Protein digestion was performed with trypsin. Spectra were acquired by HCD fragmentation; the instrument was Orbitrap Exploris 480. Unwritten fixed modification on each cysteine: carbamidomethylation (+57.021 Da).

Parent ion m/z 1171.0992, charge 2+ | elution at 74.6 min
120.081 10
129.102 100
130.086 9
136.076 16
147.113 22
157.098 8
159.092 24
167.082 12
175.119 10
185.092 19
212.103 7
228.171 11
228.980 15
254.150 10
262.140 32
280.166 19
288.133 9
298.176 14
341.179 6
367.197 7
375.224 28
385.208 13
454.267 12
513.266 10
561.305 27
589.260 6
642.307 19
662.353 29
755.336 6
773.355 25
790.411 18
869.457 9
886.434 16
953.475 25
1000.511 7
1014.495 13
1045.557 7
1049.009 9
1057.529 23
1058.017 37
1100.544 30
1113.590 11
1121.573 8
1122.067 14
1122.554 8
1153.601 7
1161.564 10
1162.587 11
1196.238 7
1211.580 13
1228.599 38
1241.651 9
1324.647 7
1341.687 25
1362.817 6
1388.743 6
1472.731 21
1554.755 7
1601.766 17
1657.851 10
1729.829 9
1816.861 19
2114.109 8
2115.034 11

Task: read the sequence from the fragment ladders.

With a charge of 2+, the precursor at m/z 1171.0992 amounts to 2340.184 Da as a neutral molecule.

y series read C-terminus first; origin at water plus a proton (19.018):
y1 147.113: +128.095 = K
y2 262.140: +115.027 = D
y3 375.224: +113.084 = L/I
y4 561.305: +186.081 = W
y5 662.353: +101.048 = T
y6 790.411: +128.058 = Q
y7 953.475: +163.064 = Y
y8 1100.544: +147.069 = F
y9 1228.599: +128.055 = Q
y10 1341.687: +113.088 = L/I
y11 1472.731: +131.044 = M
y12 1601.766: +129.035 = E
y13 1729.829: +128.063 = Q
y14 1816.861: +87.032 = S
From the final y ion to the full peptide (MH+): 524.33 = a stretch of undetermined residues

The b ladder begins at 1.007 (a proton) and is read from the N-terminus:
b2 228.171: +227.164 = a gap that fits K + V (order open)
b(n) 1000.511: +772.340 = a stretch of undetermined residues
b(n) 1113.590: +113.079 = L/I
b(n) 1241.651: +128.061 = Q

b 228.171 plus y 1816.861 differs from the neutral mass plus two protons by 297.17 = a stretch of undetermined residues

From these steps alone: [gap 227.164][gap 297.17]SQEMLQFYQTWLDK. Read L as L or I.

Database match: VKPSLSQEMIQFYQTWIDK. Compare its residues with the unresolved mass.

227.164 Da is VK, whose residues add up to 227.163.
297.17 Da is PSL, whose residues add up to 297.169.
The whole peptide comes to 2340.182 Da, against 2340.184 measured.

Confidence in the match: near certain, 99%
Annotated peaks: y1 147.113, y2 262.140, y3 375.224, y4 561.305, y5 662.353, y6 790.411, y7 953.475, y8 1100.544, y9 1228.599, y10 1341.687, y11 1472.731, y12 1601.766, y13 1729.829, y14 1816.861, y17 2+ 1057.529, y18 2+ 1121.573, b2 228.171, b9 1000.511, b10 1113.590, b11 1241.651, b12 1388.743, y1-H2O 129.102, y1-NH3 130.086, y9-NH3 1211.580, y10-NH3 1324.647, y17-NH3 2+ 1049.009, p-NH3 2+ 1162.587, internal-PS-CO 157.098, internal-PS-H2O 167.082, internal-PS 185.092, internal-PSL-H2O 280.166, internal-TW 288.133, internal-PSL 298.176, internal-PSLS 385.208, internal-PSLSQ 513.266, internal-PSLSQE 642.307, imm(F) 120.081, imm(Y) 136.076, imm(W) 159.092, y18 2+ iso1 1122.067